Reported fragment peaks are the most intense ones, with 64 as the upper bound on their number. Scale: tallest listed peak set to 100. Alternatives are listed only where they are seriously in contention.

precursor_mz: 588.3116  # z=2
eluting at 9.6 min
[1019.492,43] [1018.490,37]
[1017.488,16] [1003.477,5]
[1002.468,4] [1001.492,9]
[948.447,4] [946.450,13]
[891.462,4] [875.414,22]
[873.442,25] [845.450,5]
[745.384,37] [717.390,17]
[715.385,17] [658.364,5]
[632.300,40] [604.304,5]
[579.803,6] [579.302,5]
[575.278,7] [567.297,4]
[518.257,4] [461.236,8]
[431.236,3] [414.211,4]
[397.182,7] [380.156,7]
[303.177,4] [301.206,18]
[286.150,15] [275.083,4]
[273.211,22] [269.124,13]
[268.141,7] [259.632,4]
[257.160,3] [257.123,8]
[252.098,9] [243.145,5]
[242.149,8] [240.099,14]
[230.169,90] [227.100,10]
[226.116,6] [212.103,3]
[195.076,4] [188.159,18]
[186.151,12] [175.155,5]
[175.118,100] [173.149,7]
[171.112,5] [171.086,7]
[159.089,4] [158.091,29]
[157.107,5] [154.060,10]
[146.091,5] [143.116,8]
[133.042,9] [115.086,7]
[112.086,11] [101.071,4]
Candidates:
* (+229.16)-AC(+57.02)GGGIQQR: firm, 99%
Chemical formula: C44[13C]4H83N16[15N]O15S
Calculated mass: 1174.6080 Da
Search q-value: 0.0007
Source protein: SRCR domain-containing protein (HaLaN_16110, A0A699ZAM3)
Residues: 228-236
Precursor neutral mass: 1174.609 Da
Order not fixed by the main ion series: none
Identified fragments:
y1 175.118
y2 303.177
y3 431.236
y6 658.364
y7 715.385
y8 875.414
b1 301.206
b2 461.236
b3 518.257
b4 575.278
b5 632.300
b6 745.384
b7 873.442
b8 1001.492
y1-H2O 157.107
y1-NH3 158.091
y2-NH3 286.150
y3-NH3 414.211
a1 273.211
a5 604.304
a6 717.390
a7 845.450
precursor-H2O^2 579.302
precursor-NH3^2 579.803
int(GI-CO) 143.116
int(GI) 171.112
int(IQ) 242.149
int(QQ) 257.123
Q immonium 101.071
R-NH3 immonium 112.086
C(cam) immonium 133.042
whole tag 230.169

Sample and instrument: EVs isolated from culture medium; proteins extracted with an exosome protein kit, reduced with DTT, alkylated with iodoacetamide, trypsin digested, C18 desalted, TMT labelled, HPLC fractionated, LC-MS/MS, MaxQuant. Peptides were produced with trypsin as the protease.